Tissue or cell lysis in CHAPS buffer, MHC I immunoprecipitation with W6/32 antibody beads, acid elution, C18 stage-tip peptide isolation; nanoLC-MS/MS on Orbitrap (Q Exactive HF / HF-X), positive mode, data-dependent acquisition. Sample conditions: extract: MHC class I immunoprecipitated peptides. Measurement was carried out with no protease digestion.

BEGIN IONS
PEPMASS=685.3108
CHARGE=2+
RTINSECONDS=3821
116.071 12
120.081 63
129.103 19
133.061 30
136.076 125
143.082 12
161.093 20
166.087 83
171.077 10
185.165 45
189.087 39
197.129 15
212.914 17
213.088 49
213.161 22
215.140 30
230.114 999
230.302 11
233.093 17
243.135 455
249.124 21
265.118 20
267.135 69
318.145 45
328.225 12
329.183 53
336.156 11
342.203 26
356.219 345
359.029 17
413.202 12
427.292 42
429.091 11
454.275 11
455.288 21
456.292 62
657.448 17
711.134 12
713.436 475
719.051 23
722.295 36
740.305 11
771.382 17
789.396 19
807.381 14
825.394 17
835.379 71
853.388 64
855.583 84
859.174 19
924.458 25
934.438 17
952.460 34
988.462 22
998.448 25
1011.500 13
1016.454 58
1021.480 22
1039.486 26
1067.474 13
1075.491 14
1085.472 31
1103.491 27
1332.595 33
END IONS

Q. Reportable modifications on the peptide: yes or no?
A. Yes, it carries oxidation on M3.

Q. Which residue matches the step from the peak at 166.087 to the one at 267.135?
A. A difference of 101.048 is observed; it matches threonine (T), residue mass 101.048.

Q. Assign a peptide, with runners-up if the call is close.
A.
  EYM(ox)RSGLYSTF (near certain)

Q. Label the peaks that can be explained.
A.
immonium F 120.081
immonium Y 136.076
y1 166.087
y2-H2O 249.124
a2 265.118
y2 267.135
y3-H2O 336.156
b6-H2O 722.295
b6 740.305
b7-CH4SO 789.396
a7 825.394
b7-H2O 835.379
b7 853.388
b8-CH4SO 952.460
a8 988.462
b8-H2O 998.448
b8 1016.454
b9-CH4SO 1039.486
a9 1075.491
b9-H2O 1085.472
b9 1103.491

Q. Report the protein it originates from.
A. ETS domain-containing protein Elk-1 (ELK1, P19419), residues 152 to 162.